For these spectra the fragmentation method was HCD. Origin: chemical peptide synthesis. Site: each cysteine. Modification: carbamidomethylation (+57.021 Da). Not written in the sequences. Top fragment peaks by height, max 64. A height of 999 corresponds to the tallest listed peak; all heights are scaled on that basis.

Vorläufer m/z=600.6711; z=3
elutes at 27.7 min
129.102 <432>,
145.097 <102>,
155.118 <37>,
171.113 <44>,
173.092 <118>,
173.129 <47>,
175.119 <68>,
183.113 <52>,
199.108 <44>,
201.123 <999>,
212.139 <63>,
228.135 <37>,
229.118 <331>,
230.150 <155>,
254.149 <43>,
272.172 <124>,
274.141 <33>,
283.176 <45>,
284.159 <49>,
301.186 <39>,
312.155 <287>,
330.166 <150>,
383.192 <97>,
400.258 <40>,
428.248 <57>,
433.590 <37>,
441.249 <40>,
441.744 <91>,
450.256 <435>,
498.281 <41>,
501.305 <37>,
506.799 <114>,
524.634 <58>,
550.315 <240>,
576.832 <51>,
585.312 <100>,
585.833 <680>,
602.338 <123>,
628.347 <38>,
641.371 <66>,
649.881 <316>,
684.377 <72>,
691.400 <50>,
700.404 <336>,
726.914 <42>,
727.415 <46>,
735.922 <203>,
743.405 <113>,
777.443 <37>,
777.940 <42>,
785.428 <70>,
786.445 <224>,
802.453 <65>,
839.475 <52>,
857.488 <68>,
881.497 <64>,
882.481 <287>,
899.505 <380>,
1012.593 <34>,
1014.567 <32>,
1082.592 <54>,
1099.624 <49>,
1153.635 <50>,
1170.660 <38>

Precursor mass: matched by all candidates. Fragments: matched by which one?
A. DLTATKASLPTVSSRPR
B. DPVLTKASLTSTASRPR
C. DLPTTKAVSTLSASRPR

A

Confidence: 99%
Interpreted peaks:
145.097 → int TA-28
171.113 → int PT-28
173.092 → int TA
175.119 → y1
199.108 → int PT
201.123 → a2
212.139 → int TK-18
229.118 → b2
230.150 → int TK
272.172 → y2
274.141 → int TAT
283.176 → int ATK-18
301.186 → int ATK
312.155 → b3-18
330.166 → b3
383.192 → b4-18
400.258 → int KASL
441.249 → y8-18(2+)
441.744 → y8-17(2+)
450.256 → y8(2+)
498.281 → y4-17
506.799 → y9(2+)
524.634 → y15(3+)
550.315 → y10(2+)
576.832 → y11-18(2+)
585.312 → y5-17
585.833 → y11(2+)
602.338 → y5
641.371 → y12-17(2+)
649.881 → y12(2+)
684.377 → y6-17
691.400 → y13-18(2+)
700.404 → y13(2+)
726.914 → y14-18(2+)
727.415 → y14-17(2+)
735.922 → y14(2+)
777.443 → y15-18(2+)
777.940 → y15-17(2+)
785.428 → y7-17
786.445 → y15(2+)
802.453 → y7
881.497 → y8-18
882.481 → y8-17
899.505 → y8
1012.593 → y9
1099.624 → y10
1153.635 → y11-17
1170.660 → y11